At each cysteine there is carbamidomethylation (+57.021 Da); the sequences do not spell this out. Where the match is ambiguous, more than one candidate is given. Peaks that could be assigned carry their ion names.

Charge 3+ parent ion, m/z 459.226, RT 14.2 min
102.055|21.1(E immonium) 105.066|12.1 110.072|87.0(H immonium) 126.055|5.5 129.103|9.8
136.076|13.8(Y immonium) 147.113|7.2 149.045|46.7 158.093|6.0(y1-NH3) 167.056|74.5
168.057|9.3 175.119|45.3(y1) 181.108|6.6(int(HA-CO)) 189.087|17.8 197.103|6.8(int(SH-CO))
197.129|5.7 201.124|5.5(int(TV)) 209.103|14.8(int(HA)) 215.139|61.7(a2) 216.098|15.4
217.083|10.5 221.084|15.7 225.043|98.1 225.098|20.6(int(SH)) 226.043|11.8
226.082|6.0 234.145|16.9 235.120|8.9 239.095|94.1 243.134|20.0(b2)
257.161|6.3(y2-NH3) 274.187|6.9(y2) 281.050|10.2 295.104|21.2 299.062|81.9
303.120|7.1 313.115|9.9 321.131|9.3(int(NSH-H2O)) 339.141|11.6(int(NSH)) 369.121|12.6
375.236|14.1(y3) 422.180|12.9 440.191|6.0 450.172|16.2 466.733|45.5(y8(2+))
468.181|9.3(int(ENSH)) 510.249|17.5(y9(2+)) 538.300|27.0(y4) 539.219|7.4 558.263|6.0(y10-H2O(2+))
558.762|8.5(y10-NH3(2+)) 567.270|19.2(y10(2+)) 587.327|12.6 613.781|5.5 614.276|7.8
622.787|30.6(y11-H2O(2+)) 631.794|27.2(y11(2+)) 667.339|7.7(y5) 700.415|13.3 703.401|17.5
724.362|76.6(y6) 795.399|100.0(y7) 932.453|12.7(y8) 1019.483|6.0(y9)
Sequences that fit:
1. LENSHAGEYTVR (confident)
Modified residues: none
Matched intensity: 51%
Bond coverage: 11 of 11
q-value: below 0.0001
Precursor neutral mass: 1374.656 Da

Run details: Peptides were produced with trypsin as the protease. Which fragmentation method? HCD.